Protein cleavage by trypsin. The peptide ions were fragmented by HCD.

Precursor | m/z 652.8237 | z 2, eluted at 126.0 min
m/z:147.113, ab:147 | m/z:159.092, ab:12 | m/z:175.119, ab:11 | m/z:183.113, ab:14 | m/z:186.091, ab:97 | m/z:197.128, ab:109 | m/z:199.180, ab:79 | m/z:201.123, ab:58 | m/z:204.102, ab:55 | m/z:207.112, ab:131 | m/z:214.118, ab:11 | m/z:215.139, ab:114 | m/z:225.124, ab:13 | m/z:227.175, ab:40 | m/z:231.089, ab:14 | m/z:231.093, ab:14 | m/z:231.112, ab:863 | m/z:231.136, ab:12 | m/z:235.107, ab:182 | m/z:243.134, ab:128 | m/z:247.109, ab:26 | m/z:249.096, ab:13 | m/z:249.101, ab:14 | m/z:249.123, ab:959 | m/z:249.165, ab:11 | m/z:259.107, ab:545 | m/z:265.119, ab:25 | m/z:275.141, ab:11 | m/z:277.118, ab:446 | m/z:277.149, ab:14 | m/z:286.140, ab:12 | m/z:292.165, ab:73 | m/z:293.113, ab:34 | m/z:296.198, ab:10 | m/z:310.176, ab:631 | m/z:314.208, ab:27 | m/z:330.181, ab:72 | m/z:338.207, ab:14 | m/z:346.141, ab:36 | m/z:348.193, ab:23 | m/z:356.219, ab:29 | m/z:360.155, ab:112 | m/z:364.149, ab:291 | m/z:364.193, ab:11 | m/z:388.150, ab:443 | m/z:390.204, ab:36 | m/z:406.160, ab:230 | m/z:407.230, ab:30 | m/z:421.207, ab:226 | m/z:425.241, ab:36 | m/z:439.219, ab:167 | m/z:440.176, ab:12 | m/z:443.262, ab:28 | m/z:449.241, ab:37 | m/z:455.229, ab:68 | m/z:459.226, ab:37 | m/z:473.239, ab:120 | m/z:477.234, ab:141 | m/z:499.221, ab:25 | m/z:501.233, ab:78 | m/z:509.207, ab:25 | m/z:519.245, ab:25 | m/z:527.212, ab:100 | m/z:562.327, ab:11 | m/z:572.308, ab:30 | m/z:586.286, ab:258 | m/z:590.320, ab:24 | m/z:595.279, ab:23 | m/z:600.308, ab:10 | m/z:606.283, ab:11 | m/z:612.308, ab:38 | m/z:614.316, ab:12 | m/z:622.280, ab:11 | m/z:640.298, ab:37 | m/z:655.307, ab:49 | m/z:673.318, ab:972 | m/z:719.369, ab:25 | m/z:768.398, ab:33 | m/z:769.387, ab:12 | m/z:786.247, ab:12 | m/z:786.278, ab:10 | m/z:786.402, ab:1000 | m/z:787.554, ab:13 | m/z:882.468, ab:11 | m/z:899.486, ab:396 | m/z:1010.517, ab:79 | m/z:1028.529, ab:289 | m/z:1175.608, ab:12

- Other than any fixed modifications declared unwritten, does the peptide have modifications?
  Nope.

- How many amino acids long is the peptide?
  10 residues in total.

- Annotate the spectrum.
  y1 +K	147.113
y2 +Y	310.176
y3 +E	439.219
y4 +F	586.286
y5 +S	673.318
y6 +I	786.402
y7 +I	899.486
y8 +E	1028.529
b2 +EF	277.118
b3 +E	406.160
b4 +I	519.245
y2-H2O	292.165
y3-H2O	421.207
y5-H2O	655.307
y6-H2O	768.398
y7-NH3	882.468
y8-H2O	1010.517
b2-H2O	259.107
b3-H2O	388.150
b4-H2O	501.233
b5-H2O	614.316
a2	249.123
internal IS-H2O	183.113
internal II-CO	199.180
internal IS	201.123
internal SF-CO	207.112
internal EI-CO	215.139
internal EI-H2O	225.124
internal II	227.175
internal SF	235.107
internal EI	243.134
internal EY-CO	265.119
internal EY	293.113
internal IIS-H2O	296.198
internal IIS	314.208
internal ISF-H2O	330.181
internal EII-H2O	338.207
internal SFE-H2O	346.141
internal ISF	348.193
internal EII	356.219
internal SFE	364.149
internal FEI	390.204
internal ISFE	477.234
internal SFEY	527.212

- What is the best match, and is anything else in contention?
  * EFEIISFEYK (99%)

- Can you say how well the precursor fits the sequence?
  The calculated m/z comes out at 652.8241, for an error of -0.6 ppm.

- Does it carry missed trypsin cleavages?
  Missed sites: 0.